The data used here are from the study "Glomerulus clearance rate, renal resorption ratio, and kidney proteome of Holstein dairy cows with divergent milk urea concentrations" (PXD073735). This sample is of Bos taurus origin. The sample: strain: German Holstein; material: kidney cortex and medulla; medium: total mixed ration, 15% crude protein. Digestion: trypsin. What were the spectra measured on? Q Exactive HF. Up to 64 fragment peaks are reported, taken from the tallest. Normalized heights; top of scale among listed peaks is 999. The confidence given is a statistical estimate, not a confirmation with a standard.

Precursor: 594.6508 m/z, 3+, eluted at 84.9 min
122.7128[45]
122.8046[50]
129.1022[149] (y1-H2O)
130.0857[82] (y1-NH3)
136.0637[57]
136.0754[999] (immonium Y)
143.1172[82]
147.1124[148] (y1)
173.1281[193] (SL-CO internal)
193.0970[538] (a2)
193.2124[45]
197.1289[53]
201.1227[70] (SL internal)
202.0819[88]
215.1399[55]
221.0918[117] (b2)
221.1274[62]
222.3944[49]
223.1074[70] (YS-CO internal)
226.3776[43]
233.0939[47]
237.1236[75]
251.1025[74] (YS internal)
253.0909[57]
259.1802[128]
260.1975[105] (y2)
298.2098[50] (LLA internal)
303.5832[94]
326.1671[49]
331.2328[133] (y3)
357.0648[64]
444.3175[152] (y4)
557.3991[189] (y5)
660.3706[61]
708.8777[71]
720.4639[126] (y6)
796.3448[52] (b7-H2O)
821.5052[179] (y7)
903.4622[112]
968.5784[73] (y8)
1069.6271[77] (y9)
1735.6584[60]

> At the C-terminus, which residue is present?
It is lysine (K).

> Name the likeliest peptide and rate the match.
{"GYYSLETFTYLLALK": "confident"}

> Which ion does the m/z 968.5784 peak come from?
What appears at m/z 968.5784 is y8, namely the last 8 residues (FTYLLALK), charge 1+.

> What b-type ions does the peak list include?
b2.